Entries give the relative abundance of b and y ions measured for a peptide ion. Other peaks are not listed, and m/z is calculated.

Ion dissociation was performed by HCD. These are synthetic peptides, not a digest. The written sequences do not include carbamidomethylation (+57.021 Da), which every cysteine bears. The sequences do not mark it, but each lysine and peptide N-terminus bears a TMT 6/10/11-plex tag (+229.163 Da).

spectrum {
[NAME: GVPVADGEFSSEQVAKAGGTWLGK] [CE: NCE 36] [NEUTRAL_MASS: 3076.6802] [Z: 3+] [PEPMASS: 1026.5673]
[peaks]
287.19, 34% b1
376.28, 16% y1
386.26, 100% b2
433.30, 30% y2
483.31, 4% b3
546.38, 14% y3
582.38, 18% b4
653.42, 12% b5
688.43, 10% y9++
723.95, 17% y10++
732.46, 12% y4
768.45, 43% b6
773.48, 8% y11++
825.47, 4% b7
833.51, 5% y5
837.51, 12% y12++
890.53, 10% y6
902.03, 5% y13++
945.55, 6% y14++
947.55, 32% y7
954.51, 19% b8
989.06, 9% y15++
1018.59, 32% y8
1030.56, 21% b16++
1062.60, 11% y16++
1066.08, 10% b17++
1094.59, 5% b18++
1101.58, 7% b9
1123.10, 4% b19++
1127.12, 2% y17++
1155.63, 34% y18++
1173.62, 4% b20++
1188.61, 4% b10
1213.14, 9% y19++
1248.66, 14% y20++
1266.66, 4% b21++
1275.64, 3% b11
1298.19, 3% y21++
1323.20, 2% b22++
1346.72, 38% y22++
1351.71, 2% b23++
1375.85, 8% y9
1404.68, 5% b12
1446.88, 12% y10
1532.74, 4% b13
1545.95, 3% y11
1631.81, 3% b14
1674.01, 2% y12
1702.85, 2% b15
}

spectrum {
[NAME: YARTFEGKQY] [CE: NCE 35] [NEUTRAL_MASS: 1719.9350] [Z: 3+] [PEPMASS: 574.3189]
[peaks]
182.08, 21% y1
310.14, 14% y2
310.69, 46% b3++
361.21, 18% b4++
393.23, 29% b1
464.27, 29% b2
499.27, 71% b6++
527.78, 11% b7++
629.34, 11% y8++
664.86, 25% y9++
667.40, 18% y3
706.41, 11% b8++
724.42, 100% y4
853.46, 36% y5
997.53, 7% b6
1000.53, 14% y6
1054.55, 7% b7
1101.58, 14% y7
}

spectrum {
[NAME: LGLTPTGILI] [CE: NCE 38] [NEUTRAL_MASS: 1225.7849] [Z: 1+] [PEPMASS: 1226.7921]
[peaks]
245.19, 4% y2
343.25, 38% b1
400.28, 82% b2
513.36, 100% b3
613.39, 6% y6
614.41, 74% b4
711.46, 1% b5
812.51, 9% b6
869.53, 25% b7
982.61, 9% b8
1095.70, 3% b9
}